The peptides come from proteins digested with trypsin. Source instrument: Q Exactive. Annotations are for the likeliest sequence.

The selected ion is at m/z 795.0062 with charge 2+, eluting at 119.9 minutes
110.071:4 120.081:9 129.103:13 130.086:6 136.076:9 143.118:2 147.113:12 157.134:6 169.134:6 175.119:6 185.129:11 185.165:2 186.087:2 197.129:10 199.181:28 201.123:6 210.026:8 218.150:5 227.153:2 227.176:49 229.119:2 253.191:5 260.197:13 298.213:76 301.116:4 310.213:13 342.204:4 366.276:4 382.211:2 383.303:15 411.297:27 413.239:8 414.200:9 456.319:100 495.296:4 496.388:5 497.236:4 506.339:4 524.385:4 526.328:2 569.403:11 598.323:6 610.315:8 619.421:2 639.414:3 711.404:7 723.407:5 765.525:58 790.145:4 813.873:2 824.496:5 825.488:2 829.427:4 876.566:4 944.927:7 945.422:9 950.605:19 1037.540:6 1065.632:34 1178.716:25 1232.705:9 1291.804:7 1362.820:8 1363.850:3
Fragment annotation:
147.113  y1+
260.197  y2+
456.319  y4+
569.403  y5+
765.525  y7+
950.605  y9+
1065.632  y10+
1178.716  y11+
1291.804  y12+
227.176  b2+
298.213  b3+
411.297  b4+
524.385  b5+
639.414  b6+
824.496  b8+
129.103  y1-H2O+
130.086  y1-NH3+
876.566  y8-NH3+
199.181  a2+
383.303  a4+
496.388  a5+
157.134  int(LA-CO)
169.134  int(PV-CO)
185.129  int(LA)
186.087  int(GQ)
197.129  int(PV)
201.123  int(LD-CO)
229.119  int(LD)
301.116  int(DGQ)
310.213  int(PVI)
342.204  int(LLD)
382.211  int(GQPV)
413.239  int(ALLD)
414.200  int(LDGQ)
619.421  int(PVIPVL)
Suggested sequence: LLALLDGQPVIPVLK
Confidence: 99%
Mods: none | Error: +0.9 ppm | Cleavages seen: 10 of 14 | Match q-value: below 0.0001 | Order not shown by the fragments: G7-Q8, P9-V10, P12-V13